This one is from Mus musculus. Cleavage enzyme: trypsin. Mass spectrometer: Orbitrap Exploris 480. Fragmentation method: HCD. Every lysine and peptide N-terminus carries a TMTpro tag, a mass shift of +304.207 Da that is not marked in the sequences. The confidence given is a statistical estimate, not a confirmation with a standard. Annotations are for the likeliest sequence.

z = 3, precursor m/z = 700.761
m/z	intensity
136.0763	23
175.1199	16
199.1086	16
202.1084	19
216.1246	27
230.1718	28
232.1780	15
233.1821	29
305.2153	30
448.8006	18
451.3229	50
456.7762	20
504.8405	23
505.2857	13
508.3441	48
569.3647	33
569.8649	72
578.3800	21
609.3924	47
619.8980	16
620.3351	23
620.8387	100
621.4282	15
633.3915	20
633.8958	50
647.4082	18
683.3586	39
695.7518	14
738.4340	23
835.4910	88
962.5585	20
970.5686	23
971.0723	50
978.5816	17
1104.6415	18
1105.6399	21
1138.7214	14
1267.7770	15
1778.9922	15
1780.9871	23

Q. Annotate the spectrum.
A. y1 (451.3229); y2 (508.3441); y3 (609.3924); y4 (738.4340); y5 (835.4910); b4 2+ (504.8405); b5 2+ (569.3647); b6 2+ (633.3915); tag ion (305.2153)

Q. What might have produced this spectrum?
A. KSALEQPETGK
Estimated probability: 0.99
Other candidates: -

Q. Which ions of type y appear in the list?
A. y1, y2, y3, y4 and y5.

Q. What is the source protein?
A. Zinc finger CCCH domain-containing protein 4 (Zc3h4, Q6ZPZ3), residues 1194 to 1204.

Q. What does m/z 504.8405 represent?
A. mz=504.8405; ion=b4 2+; description=the first 4 residues (KSAL), charge 2+